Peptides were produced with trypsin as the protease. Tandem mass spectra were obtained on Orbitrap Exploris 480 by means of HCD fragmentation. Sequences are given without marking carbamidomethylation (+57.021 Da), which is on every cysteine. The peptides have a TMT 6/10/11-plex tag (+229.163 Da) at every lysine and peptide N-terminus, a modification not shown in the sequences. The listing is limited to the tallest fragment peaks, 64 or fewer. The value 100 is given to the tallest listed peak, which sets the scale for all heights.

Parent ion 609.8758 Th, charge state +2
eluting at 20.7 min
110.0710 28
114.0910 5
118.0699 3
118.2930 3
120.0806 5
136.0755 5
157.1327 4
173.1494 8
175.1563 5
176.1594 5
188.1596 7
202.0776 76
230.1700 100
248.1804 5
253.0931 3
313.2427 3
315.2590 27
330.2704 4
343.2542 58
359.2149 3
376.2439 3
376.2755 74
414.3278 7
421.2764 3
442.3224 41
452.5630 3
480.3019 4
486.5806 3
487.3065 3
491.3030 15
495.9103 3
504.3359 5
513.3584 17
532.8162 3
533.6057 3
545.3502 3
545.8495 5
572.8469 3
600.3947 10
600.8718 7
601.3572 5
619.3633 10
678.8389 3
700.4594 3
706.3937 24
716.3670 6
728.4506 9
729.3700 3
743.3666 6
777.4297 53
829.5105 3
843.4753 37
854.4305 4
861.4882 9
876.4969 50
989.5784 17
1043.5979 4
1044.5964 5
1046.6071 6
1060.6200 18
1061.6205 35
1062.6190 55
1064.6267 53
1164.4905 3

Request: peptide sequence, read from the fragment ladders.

Precursor neutral mass is 1217.737 Da (m/z 609.8758, charge state 2+).

y fragments, read from the C-terminus, starting with one water and one proton (19.018):
y1 376.2755: +357.2577 = K(+229.16)
y2 491.3030: +115.0275 = D
y3 619.3633: +128.0603 = Q
y4 706.3937: +87.0304 = S
y5 777.4297: +71.0360 = A
y6 876.4969: +99.0672 = V
MH+ - last y ion: 342.25 = L/I with the terminal +229.16

b ions: N-terminus first, starting mass one proton (1.007):
b1 343.2542: +342.2469 = L/I with the terminal +229.16
b2 442.3224: +99.0682 = V
b3 513.3584: +71.0360 = A
b4 600.3947: +87.0363 = S
b5 728.4506: +128.0559 = Q
b6 843.4753: +115.0247 = D
From the last b ion to the whole peptide (MH+ - H2O): 357.26 = K(+229.16)

Matched peptide: LVASQDK. Calculated mass: 1217.739 Da. Note that the steps do not separate L from I.

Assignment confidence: near certain
Fragment assignments:
- 230.1700: intact tag
- 315.2590: a(1)
- 343.2542: b(1)
- 376.2755: y(1)
- 414.3278: a(2)
- 442.3224: b(2)
- 491.3030: y(2)
- 513.3584: b(3)
- 600.3947: b(4)
- 600.8718: prec-H2O++
- 601.3572: prec-NH3++
- 619.3633: y(3)
- 700.4594: a(5)
- 706.3937: y(4)
- 728.4506: b(5)
- 777.4297: y(5)
- 843.4753: b(6)
- 876.4969: y(6)